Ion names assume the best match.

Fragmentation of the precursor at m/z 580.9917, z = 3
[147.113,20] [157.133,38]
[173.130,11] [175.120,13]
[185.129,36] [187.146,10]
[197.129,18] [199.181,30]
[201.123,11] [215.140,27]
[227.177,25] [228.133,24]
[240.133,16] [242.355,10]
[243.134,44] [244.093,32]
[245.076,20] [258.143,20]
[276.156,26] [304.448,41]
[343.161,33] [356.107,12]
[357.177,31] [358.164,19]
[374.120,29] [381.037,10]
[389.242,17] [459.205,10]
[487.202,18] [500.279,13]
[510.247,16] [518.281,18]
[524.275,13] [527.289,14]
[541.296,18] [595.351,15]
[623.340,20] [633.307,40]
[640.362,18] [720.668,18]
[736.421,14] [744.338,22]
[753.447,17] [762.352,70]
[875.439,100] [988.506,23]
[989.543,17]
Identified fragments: 147.113 y1; 157.133 a2; 185.129 b2; 199.181 int LL-CO; 215.140 int LE-CO; 227.177 int LL; 228.133 int LN; 243.134 int LE; 244.093 int NE; 245.076 int ED; 258.143 y2-H2O; 276.156 y2; 343.161 int NEV; 356.107 int EDE-H2O; 357.177 int LNE; 374.120 int EDE; 389.242 y3; 487.202 int LEDE; 500.279 y4-H2O; 518.281 y4; 524.275 b5-NH3; 541.296 b5; 623.340 b6-NH3; 633.307 y5; 640.362 b6; 736.421 b7-NH3; 744.338 y6-H2O; 753.447 b7; 762.352 y6; 875.439 y7; 988.506 y8
Call: ALLNEVIILEDELEK
Assignment confidence: 99%
Close rivals: none close
Calculated mass: 1739.9557 Da | Mass error: -1.4 ppm | Bonds covered: 11 of 14 | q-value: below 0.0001 | Source protein: Vezatin (VEZT, Q9HBM0) | Protein positions: 439-453 | Taxon: Homo sapiens | Residues whose order the peaks leave open: A1-L2, L3-E5

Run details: Derived from Homo sapiens. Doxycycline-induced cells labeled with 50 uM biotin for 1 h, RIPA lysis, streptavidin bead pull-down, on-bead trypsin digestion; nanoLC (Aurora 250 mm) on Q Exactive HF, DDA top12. Sample details: material: cells; extract: streptavidin pull-down of biotinylated proteins. Proteins were cut into peptides with trypsin. These spectra were measured on Q Exactive HF. Fragments with a clear isotope pattern were recalculated as singly charged ions.